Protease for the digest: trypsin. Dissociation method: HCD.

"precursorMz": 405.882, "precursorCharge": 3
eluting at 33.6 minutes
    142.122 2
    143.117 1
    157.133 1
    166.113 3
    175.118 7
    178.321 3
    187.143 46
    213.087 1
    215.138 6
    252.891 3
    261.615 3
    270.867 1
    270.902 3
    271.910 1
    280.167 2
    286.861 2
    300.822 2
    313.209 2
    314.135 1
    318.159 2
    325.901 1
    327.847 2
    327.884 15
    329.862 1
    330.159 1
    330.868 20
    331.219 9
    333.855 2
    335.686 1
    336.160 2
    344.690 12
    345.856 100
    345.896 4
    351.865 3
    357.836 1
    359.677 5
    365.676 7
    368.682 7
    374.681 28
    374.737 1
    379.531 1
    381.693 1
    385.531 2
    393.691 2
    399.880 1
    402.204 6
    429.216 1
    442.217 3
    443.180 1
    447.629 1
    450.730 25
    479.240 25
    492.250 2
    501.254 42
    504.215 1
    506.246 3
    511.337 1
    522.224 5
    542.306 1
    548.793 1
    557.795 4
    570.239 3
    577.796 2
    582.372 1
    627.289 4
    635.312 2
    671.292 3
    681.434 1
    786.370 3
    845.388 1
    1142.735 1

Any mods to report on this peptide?
Nope.

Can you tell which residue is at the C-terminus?
Arginine, R.

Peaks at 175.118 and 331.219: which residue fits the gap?
Gap of 156.101 observed, consistent with residue mass 156.101 for arginine (R).

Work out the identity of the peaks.
y1	175.118
y2	331.219
y2++	166.113
y4++	280.167
y5++	344.690
y6++	402.204
y7++	450.730
y7+++	300.822
y8++	501.254
y9++	557.795
b2	215.138
y2-H2O	313.209
y3-NH3	429.216
y4-NH3	542.306
y5-H2O++	335.686
y6-NH3	786.370
y6-NH3++	393.691
y7-NH3++	442.217
y8-H2O++	492.250
y9-H2O++	548.793
a2	187.143
prec-H2O+++	399.880
int TPD	314.135
int PDELD	570.239

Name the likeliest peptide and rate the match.
#1 TITPDELDRR: 99%